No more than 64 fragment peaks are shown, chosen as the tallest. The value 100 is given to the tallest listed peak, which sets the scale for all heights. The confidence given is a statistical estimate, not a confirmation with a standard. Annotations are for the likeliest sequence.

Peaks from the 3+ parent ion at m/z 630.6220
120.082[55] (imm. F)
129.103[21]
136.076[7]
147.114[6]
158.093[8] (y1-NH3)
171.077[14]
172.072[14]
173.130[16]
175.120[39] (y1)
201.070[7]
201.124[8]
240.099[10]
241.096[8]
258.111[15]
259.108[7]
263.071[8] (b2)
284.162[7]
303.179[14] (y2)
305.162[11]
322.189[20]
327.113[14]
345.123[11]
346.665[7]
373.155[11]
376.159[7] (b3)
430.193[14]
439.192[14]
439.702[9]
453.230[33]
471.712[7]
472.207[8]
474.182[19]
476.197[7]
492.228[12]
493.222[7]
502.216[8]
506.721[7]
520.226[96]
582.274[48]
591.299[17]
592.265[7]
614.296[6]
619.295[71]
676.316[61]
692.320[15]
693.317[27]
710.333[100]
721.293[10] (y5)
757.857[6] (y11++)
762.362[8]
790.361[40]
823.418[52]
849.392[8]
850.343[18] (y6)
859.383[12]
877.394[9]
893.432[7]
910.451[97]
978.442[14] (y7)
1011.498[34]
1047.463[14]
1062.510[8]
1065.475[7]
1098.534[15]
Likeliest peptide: M[+15.9949]DLLEFFKEEC[+57.0215]EQR
Confidence: 0.90
Calculated monoisotopic mass: 1888.8335 Da
Error: +5.6 ppm
Share of listed intensity explained: 14%
Backbone bonds with an ion: 7 of 13
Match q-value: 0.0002
Order taken from the database: M1-D2, L4-F7, E10-E12

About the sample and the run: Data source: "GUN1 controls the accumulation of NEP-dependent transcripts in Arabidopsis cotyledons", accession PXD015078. Organism of origin: Arabidopsis thaliana. The sample: strain: Col-0; genotype: wild type; material: seedlings (cotyledons); treatment: lincomycin; time: 6 days after sowing; extract: soluble protein fraction. The protease here was trypsin. Instrument of acquisition: Q Exactive.